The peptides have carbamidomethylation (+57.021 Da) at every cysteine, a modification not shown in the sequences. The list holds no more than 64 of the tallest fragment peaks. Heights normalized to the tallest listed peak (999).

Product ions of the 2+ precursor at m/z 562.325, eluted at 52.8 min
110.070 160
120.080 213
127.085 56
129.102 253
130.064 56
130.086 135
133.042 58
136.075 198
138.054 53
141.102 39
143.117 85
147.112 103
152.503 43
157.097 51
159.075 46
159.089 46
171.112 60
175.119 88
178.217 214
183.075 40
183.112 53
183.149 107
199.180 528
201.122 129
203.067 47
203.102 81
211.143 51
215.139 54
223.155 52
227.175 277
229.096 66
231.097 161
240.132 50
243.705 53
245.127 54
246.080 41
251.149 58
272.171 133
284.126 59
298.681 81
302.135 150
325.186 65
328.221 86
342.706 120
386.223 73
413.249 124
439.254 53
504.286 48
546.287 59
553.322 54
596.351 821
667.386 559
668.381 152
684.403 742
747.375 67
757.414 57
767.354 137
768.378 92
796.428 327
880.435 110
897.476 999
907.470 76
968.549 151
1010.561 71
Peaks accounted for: 175.119 [y1]; 183.149 [int. PL-CO]; 199.180 [a2]; 203.102 [int. TE-CO]; 211.143 [int. PL]; 215.139 [int. LT]; 227.175 [b2]; 231.097 [int. TE]; 272.171 [y2]; 298.681 [y5^2+]; 302.135 [int. TEA]; 325.186 [int. PLN]; 328.221 [b3]; 439.254 [b4-H2O]; 553.322 [prec-H2O^2+]; 596.351 [y5]; 667.386 [y6]; 796.428 [y7]; 897.476 [y8]; 1010.561 [y9]
Best candidate: LLTEAPLNPR
Certainty: confident, 99%
Chemical formula: C50H86N14O15
Share of listed intensity explained: 51%
Cleavages seen: 7 of 9
Precursor neutral mass: 1122.635 Da
Residues whose order the peaks leave open: P6-N8

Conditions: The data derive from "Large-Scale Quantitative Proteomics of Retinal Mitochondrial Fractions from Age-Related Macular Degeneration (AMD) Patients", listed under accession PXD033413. The sample material stems from Homo sapiens. Recorded for this sample: material: retinal pigment epithelium, organelle-enriched fraction; clinical group: early AMD (Minnesota Grading System stage 2). The digesting enzyme was trypsin. Instrument for these spectra: Orbitrap Fusion Lumos.